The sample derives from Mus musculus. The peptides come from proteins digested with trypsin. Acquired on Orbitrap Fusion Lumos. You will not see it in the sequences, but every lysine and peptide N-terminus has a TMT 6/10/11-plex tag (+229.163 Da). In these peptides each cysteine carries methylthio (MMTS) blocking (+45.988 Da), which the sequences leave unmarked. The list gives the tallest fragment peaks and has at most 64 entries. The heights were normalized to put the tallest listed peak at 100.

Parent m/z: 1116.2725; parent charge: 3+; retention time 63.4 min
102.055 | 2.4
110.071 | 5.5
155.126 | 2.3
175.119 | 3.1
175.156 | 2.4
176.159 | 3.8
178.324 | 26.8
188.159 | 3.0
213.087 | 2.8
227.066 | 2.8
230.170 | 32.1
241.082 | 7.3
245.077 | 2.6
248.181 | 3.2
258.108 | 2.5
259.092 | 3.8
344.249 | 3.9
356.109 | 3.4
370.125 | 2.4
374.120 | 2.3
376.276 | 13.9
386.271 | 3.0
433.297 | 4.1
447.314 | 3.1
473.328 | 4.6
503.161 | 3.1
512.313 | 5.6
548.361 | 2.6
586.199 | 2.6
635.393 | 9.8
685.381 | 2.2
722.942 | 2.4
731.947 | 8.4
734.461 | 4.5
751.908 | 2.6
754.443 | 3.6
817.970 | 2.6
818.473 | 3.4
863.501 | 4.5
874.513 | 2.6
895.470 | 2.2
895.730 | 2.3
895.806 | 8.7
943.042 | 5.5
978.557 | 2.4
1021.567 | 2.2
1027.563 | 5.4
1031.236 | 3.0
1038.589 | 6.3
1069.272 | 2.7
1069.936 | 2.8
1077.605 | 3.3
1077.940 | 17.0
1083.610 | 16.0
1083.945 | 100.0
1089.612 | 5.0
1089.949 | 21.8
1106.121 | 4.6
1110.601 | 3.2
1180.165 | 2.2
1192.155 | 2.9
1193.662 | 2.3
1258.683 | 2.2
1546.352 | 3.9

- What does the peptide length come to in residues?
  The peptide has 25 residues.

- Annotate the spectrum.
  376.276 (y1) | 447.314 (y2) | 548.361 (y3) | 635.393 (y4) | 734.461 (y5) | 863.501 (y6) | 731.947 (y9++) | 817.970 (y11++) | 874.513 (y12++) | 943.042 (y13++) | 978.557 (y14++) | 1106.121 (y17++) | 386.271 (b1) | 722.942 (y9-H2O++) | 512.313 (b3-H3PO4) | 754.443 (b5-H3PO4) | 1038.589 (b8-H3PO4) | 1193.662 (b19-H3PO4++) | 1083.610 (parent-H3PO4+++) | 1110.601 (parent-NH3+++) | 102.055 (immonium E) | 110.071 (immonium H) | 230.170 (whole tag) | 818.473 (y11++ iso1)

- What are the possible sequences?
  RGS[+79.9663]LELGNPSAAHLGDELKEVSTAK, secure, 98%

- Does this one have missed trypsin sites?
  The count is 2, after R1 and K19.

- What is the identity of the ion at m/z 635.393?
  Peak m/z 635.393 -> y4: the last 4 residues (STAK), charge 1+.

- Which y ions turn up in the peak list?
  y1, y2, y3, y4, y5, y6, y9, y11, y12, y13, y14 and y17.